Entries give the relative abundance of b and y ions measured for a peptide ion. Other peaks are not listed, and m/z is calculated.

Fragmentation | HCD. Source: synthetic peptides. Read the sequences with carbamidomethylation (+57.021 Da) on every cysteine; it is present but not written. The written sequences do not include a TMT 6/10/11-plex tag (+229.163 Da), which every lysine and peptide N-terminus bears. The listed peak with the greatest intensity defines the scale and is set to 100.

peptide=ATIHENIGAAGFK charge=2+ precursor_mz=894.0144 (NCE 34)
#1 (301.207 m/z, 36.4) b1
#2 (376.276 m/z, 57.6) y1
#3 (402.255 m/z, 100.0) b2
#4 (515.339 m/z, 100.0) b3
#5 (580.366 m/z, 54.5) y3
#6 (651.403 m/z, 51.5) y4
#7 (652.398 m/z, 60.6) b4
#8 (722.440 m/z, 18.2) y5
#9 (779.461 m/z, 100.0) y6
#10 (781.441 m/z, 69.7) b5
#11 (892.545 m/z, 30.3) y7
#12 (895.484 m/z, 48.5) b6
#13 (1006.588 m/z, 57.6) y8
#14 (1008.568 m/z, 48.5) b7
#15 (1135.631 m/z, 45.5) y9
#16 (1136.626 m/z, 39.4) b9
#17 (1207.663 m/z, 27.3) b10
#18 (1272.690 m/z, 66.7) y10

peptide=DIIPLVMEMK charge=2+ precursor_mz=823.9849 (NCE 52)
#1 (345.197 m/z, 100.0) b1
#2 (376.276 m/z, 5.0) y1
#3 (458.281 m/z, 17.0) b2
#4 (507.316 m/z, 3.0) y2
#5 (571.365 m/z, 5.0) b3

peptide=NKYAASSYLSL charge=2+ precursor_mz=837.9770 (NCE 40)
#1 (132.102 m/z, 12.0) y1
#2 (219.134 m/z, 22.0) y2
#3 (344.213 m/z, 12.0) b1
#4 (503.808 m/z, 66.0) b5 2+
#5 (547.324 m/z, 100.0) b6 2+
#6 (590.840 m/z, 88.0) b7 2+
#7 (672.372 m/z, 12.0) b8 2+
#8 (701.471 m/z, 12.0) b2
#9 (728.914 m/z, 2.0) b9 2+
#10 (864.534 m/z, 11.0) b3
#11 (935.571 m/z, 13.0) b4
#12 (1006.609 m/z, 9.0) b5
#13 (1093.641 m/z, 9.0) b6
#14 (1180.673 m/z, 8.0) b7
#15 (1343.736 m/z, 2.0) b8

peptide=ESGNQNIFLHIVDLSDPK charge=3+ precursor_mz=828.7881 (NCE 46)
#1 (359.213 m/z, 12.0) b1
#2 (376.276 m/z, 21.0) y1
#3 (446.245 m/z, 9.0) b2
#4 (473.328 m/z, 100.0) y2
#5 (503.266 m/z, 13.0) b3
#6 (588.355 m/z, 2.0) y3
#7 (617.309 m/z, 21.0) b4
#8 (675.387 m/z, 2.0) y4
#9 (745.368 m/z, 25.0) b5
#10 (788.472 m/z, 1.0) y5
#11 (859.411 m/z, 52.0) b6
#12 (903.498 m/z, 1.0) y6
#13 (972.495 m/z, 17.0) b7
#14 (1119.563 m/z, 8.0) b8
#15 (1232.647 m/z, 3.0) b9

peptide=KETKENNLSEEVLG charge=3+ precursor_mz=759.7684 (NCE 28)
#1 (189.123 m/z, 40.9) y2
#2 (288.192 m/z, 4.5) y3
#3 (652.413 m/z, 9.1) b5 2+
#4 (766.456 m/z, 13.6) b7 2+
#5 (822.998 m/z, 13.6) b8 2+
#6 (866.514 m/z, 9.1) b9 2+
#7 (931.035 m/z, 18.2) b10 2+
#8 (995.557 m/z, 100.0) b11 2+
#9 (1045.091 m/z, 59.1) b12 2+

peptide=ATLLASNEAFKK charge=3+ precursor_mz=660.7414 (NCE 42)
#1 (301.207 m/z, 67.0) b1
#2 (367.270 m/z, 4.0) y2 2+
#3 (376.276 m/z, 92.0) y1
#4 (402.255 m/z, 85.0) b2
#5 (440.805 m/z, 13.0) y3 2+
#6 (476.323 m/z, 31.0) y4 2+
#7 (515.339 m/z, 100.0) b3
#8 (540.845 m/z, 10.0) y5 2+
#9 (597.866 m/z, 11.0) y6 2+
#10 (628.423 m/z, 71.0) b4
#11 (641.382 m/z, 13.0) y7 2+
#12 (676.901 m/z, 16.0) y8 2+
#13 (699.460 m/z, 45.0) b5
#14 (733.443 m/z, 8.0) y9 2+
#15 (733.534 m/z, 10.0) y2
#16 (786.492 m/z, 15.0) b6
#17 (789.985 m/z, 7.0) y10 2+
#18 (802.974 m/z, 7.0) b11 2+
#19 (840.508 m/z, 6.0) y11 2+
#20 (880.602 m/z, 13.0) y3
#21 (900.535 m/z, 9.0) b7
#22 (951.639 m/z, 14.0) y4
#23 (1029.578 m/z, 13.0) b8
#24 (1080.682 m/z, 7.0) y5
#25 (1100.615 m/z, 10.0) b9
#26 (1247.683 m/z, 7.0) b10
#27 (1281.757 m/z, 13.0) y7
#28 (1352.794 m/z, 11.0) y8
#29 (1465.878 m/z, 6.0) y9

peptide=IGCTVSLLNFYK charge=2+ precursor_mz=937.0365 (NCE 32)
#1 (343.254 m/z, 92.0) b1
#2 (376.276 m/z, 100.0) y1
#3 (400.276 m/z, 31.0) b2
#4 (539.339 m/z, 77.0) y2
#5 (560.306 m/z, 33.0) b3
#6 (661.354 m/z, 45.0) b4
#7 (686.407 m/z, 52.0) y3
#8 (760.422 m/z, 65.0) b5
#9 (800.450 m/z, 83.0) y4
#10 (847.455 m/z, 56.0) b6
#11 (913.534 m/z, 67.0) y5
#12 (960.539 m/z, 64.0) b7
#13 (1026.619 m/z, 32.0) y6
#14 (1073.623 m/z, 60.0) b8
#15 (1113.651 m/z, 85.0) y7
#16 (1187.666 m/z, 54.0) b9
#17 (1212.719 m/z, 32.0) y8
#18 (1313.767 m/z, 26.0) y9
#19 (1334.734 m/z, 39.0) b10
#20 (1473.797 m/z, 14.0) y10
#21 (1497.797 m/z, 35.0) b11
#22 (1530.819 m/z, 77.0) y11

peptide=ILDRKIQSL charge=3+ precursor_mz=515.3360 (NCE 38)
#1 (132.102 m/z, 33.3) y1
#2 (219.134 m/z, 40.9) y2
#3 (343.254 m/z, 31.8) b1
#4 (347.193 m/z, 6.1) y3
#5 (364.237 m/z, 15.1) b4 2+
#6 (456.338 m/z, 19.7) b2
#7 (487.321 m/z, 100.0) y6 2+
#8 (544.835 m/z, 12.1) y7 2+
#9 (571.365 m/z, 62.1) b3
#10 (599.408 m/z, 12.1) b6 2+
#11 (601.377 m/z, 37.9) y8 2+
#12 (663.437 m/z, 4.5) b7 2+
#13 (727.466 m/z, 6.1) b4
#14 (817.534 m/z, 10.6) y5

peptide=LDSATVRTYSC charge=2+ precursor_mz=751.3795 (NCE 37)
#1 (179.048 m/z, 36.0) y1
#2 (266.081 m/z, 43.0) y2
#3 (343.254 m/z, 36.0) b1
#4 (429.144 m/z, 5.0) y3
#5 (458.281 m/z, 100.0) b2
#6 (486.787 m/z, 37.0) b7 2+
#7 (537.311 m/z, 7.0) b8 2+
#8 (545.313 m/z, 15.0) b3
#9 (616.350 m/z, 27.0) b4
#10 (618.843 m/z, 11.0) b9 2+
#11 (662.359 m/z, 30.0) b10 2+
#12 (686.293 m/z, 7.0) y5
#13 (717.398 m/z, 42.0) b5
#14 (785.361 m/z, 8.0) y6
#15 (816.466 m/z, 22.0) b6
#16 (886.409 m/z, 8.0) y7
#17 (957.446 m/z, 14.0) y8
#18 (1044.478 m/z, 74.0) y9
#19 (1159.505 m/z, 29.0) y10

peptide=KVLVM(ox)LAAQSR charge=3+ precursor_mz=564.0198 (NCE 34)
#1 (175.119 m/z, 31.0) y1
#2 (262.151 m/z, 4.0) y2
#3 (294.218 m/z, 35.0) b1 2+
#4 (343.752 m/z, 58.0) b2 2+
#5 (390.210 m/z, 4.0) y3
#6 (400.294 m/z, 100.0) b3 2+
#7 (449.828 m/z, 55.0) b4 2+
#8 (461.247 m/z, 13.0) y4
#9 (523.346 m/z, 26.0) b5 2+
#10 (532.284 m/z, 26.0) y5
#11 (579.888 m/z, 13.0) b6 2+
#12 (587.428 m/z, 8.0) b1
#13 (615.406 m/z, 10.0) b7 2+
#14 (645.368 m/z, 20.0) y6
#15 (650.925 m/z, 4.0) b8 2+
#16 (686.497 m/z, 5.0) b2
#17 (714.954 m/z, 2.0) b9 2+
#18 (792.403 m/z, 5.0) y7
#19 (799.581 m/z, 5.0) b3
#20 (891.472 m/z, 3.0) y8
#21 (898.649 m/z, 6.0) b4
#22 (1004.556 m/z, 2.0) y9

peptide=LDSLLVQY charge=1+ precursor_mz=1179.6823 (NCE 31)
#1 (310.140 m/z, 1.0) y2
#2 (343.254 m/z, 6.0) b1
#3 (458.281 m/z, 26.0) b2
#4 (545.313 m/z, 26.0) b3
#5 (658.397 m/z, 65.0) b4
#6 (771.481 m/z, 100.0) b5
#7 (870.550 m/z, 57.0) b6
#8 (998.608 m/z, 23.0) b7